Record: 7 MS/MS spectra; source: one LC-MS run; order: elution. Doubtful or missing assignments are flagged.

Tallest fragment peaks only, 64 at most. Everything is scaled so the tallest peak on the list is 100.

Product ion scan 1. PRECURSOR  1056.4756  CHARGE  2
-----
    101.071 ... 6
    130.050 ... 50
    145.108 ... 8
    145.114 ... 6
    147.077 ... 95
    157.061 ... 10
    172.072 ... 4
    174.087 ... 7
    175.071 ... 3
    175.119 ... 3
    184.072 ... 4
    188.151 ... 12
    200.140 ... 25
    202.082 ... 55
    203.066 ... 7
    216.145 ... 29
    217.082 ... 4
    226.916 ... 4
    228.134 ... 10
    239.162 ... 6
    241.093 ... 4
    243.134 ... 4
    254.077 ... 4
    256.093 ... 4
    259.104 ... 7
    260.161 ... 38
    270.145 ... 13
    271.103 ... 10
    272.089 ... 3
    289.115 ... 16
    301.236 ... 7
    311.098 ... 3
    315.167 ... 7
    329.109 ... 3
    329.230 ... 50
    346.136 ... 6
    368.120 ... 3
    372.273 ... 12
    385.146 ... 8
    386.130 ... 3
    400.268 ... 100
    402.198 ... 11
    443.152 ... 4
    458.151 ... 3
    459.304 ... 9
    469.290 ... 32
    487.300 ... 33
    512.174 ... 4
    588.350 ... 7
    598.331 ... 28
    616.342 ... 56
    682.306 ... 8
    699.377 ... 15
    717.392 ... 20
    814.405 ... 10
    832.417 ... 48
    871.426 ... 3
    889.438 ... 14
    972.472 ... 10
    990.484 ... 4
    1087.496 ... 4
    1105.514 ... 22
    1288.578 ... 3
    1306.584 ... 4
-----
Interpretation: no confident match

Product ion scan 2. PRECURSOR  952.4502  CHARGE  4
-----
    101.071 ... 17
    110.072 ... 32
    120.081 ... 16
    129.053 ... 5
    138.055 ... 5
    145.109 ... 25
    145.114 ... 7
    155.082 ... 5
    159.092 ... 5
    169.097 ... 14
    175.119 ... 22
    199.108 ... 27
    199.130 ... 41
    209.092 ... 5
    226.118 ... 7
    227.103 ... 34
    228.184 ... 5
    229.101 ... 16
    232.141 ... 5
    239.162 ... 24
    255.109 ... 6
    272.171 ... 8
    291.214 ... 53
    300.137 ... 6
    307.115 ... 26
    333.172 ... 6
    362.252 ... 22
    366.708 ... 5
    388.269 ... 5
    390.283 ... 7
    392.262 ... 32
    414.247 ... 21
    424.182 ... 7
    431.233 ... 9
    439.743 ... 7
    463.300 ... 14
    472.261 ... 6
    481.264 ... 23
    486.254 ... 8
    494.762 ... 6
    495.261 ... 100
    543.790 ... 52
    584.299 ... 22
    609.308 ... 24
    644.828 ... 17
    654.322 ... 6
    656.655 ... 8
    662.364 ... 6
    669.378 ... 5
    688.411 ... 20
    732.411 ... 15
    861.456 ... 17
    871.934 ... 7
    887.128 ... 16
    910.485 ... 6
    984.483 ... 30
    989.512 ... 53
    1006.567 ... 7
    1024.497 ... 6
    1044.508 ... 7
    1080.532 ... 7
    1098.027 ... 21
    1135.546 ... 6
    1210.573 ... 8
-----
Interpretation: unknown

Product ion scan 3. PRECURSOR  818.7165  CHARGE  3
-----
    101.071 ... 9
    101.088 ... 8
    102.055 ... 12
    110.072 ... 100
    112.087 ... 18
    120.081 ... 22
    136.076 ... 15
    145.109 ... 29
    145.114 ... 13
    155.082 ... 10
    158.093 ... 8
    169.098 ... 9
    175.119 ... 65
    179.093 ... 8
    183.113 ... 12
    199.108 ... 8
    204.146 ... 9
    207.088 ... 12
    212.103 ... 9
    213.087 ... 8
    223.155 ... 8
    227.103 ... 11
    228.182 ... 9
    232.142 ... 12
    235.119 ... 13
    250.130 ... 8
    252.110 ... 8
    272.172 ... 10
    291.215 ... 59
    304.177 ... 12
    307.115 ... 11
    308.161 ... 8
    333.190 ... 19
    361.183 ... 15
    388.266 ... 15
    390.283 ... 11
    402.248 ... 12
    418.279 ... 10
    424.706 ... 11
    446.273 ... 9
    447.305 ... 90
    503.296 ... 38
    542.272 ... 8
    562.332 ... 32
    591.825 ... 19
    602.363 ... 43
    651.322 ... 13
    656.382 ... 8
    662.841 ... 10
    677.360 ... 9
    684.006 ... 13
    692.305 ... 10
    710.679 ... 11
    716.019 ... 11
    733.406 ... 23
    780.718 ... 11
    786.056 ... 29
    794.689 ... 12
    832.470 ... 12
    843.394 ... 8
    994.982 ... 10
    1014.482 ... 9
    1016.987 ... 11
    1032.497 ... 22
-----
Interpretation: none found

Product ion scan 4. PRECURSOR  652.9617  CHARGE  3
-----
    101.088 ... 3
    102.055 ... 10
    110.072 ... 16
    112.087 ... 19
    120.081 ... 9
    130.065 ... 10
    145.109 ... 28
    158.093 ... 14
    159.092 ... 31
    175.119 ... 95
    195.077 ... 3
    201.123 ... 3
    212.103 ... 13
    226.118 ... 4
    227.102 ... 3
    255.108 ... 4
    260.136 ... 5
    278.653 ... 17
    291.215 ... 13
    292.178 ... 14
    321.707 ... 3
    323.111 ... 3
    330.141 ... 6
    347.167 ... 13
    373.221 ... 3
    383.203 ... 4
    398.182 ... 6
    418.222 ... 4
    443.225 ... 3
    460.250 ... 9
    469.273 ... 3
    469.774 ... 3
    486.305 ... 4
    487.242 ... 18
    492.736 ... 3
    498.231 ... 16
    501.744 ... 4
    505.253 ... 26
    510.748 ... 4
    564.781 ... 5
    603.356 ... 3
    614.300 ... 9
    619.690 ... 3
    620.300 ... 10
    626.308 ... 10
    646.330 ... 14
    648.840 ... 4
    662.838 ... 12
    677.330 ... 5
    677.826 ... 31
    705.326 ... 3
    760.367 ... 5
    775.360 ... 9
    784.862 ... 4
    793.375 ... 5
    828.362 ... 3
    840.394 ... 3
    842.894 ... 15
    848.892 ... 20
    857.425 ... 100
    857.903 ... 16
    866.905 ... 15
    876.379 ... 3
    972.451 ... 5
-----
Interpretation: none found

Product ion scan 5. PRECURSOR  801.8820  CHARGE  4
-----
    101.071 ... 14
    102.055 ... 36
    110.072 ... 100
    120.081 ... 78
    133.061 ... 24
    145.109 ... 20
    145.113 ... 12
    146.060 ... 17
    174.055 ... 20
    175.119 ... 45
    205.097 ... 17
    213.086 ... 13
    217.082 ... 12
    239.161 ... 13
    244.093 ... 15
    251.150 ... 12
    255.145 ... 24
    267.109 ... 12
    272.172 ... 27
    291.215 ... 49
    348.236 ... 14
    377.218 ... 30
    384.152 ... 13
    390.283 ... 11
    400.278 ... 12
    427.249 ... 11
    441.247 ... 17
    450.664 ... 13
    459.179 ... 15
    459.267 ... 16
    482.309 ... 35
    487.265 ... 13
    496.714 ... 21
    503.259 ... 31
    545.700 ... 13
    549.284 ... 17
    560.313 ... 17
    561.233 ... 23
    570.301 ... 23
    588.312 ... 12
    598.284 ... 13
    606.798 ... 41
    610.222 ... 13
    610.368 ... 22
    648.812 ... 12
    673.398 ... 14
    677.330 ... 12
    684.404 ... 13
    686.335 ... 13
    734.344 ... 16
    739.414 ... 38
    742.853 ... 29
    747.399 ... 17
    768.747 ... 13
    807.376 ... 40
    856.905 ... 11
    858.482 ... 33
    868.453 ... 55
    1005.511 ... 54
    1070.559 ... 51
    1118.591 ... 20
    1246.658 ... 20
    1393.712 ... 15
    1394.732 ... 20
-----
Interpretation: unassigned

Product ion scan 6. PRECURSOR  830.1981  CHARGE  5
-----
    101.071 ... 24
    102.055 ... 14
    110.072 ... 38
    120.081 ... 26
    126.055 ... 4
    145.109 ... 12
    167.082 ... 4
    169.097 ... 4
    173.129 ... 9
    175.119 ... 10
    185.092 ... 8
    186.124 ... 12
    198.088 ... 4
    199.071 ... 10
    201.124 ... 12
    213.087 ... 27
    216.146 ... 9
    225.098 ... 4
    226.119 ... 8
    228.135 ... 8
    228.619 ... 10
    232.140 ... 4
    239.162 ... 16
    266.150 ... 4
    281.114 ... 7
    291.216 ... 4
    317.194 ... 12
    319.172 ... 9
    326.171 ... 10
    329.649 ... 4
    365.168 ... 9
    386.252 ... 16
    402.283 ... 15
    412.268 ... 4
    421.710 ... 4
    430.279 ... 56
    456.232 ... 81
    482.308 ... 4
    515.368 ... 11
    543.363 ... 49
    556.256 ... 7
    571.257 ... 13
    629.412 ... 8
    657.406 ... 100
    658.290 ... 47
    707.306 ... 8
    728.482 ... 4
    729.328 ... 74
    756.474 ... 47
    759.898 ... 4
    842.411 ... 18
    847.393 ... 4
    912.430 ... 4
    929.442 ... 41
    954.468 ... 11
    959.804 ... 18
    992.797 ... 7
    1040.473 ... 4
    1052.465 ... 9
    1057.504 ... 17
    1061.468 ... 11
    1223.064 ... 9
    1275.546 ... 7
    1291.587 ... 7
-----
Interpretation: unidentified

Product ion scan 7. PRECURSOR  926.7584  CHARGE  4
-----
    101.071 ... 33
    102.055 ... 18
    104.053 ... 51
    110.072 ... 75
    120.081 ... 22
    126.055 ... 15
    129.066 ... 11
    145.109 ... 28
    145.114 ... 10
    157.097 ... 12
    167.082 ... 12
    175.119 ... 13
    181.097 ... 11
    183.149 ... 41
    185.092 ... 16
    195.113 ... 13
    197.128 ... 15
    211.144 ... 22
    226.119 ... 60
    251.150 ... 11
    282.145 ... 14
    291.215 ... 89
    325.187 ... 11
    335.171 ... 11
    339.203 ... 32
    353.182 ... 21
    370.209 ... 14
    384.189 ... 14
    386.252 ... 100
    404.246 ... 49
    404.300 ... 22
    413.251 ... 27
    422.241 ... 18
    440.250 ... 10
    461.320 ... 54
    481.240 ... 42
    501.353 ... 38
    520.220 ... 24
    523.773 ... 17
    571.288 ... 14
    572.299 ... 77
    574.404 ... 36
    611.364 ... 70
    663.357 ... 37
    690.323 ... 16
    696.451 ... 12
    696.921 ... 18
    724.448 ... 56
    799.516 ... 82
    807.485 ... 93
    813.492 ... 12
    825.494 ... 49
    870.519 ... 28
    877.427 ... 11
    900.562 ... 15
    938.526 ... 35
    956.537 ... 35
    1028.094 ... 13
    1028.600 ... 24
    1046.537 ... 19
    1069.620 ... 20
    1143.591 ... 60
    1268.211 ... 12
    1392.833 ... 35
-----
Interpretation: unknown

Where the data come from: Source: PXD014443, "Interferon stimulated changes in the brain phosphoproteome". The analysed material came from Mus musculus. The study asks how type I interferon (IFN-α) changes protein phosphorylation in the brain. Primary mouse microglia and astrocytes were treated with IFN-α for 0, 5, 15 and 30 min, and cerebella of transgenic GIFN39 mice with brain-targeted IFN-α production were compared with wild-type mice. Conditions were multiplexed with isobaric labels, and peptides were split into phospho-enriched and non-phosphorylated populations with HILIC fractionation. Recorded for this sample: material: primary astrocytes; extract: singly phosphorylated peptides; fraction: 2. The sample was digested using trypsin. The measurements were made on Q Exactive.